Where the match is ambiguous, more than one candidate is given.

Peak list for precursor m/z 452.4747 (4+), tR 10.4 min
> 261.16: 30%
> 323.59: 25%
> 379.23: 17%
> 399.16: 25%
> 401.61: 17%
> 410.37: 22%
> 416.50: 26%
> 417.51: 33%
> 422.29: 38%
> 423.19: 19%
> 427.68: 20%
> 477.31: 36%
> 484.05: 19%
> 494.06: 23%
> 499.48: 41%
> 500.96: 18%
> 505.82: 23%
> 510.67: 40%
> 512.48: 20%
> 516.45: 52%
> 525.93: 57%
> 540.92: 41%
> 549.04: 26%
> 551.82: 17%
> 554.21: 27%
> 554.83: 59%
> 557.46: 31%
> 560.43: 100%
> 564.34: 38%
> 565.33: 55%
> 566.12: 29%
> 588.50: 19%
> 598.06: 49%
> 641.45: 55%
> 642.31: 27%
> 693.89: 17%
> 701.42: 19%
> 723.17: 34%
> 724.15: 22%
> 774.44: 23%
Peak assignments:
mz,ion
261.16,y2
379.23,b7 2+
399.16,y11 3+
477.31,y4
516.45,b14 3+
525.93,y9 2+
560.43,y15 3+
564.34,y5
598.06,y11 2+
641.45,y12 2+
723.17,y13 2+
Ranking: {"KFSYSSGHVHLSSENK": "confident, 99%"}
Calculated mass: 1805.8697 Da
Error: +0.0 ppm
Backbone bonds with an ion: 8 of 15
Protein: Complement C5 (C5, P01031)

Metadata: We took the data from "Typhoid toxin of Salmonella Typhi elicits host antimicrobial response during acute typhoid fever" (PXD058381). The sample is from Homo sapiens. Experimental condition: material: blood plasma, immunodepleted of 14 abundant proteins. Proteins were subjected to digestion with trypsin. Fragmentation by CID; spectra measured on LTQ Orbitrap Elite. Fragment m/z values are accurate only to about 0.5.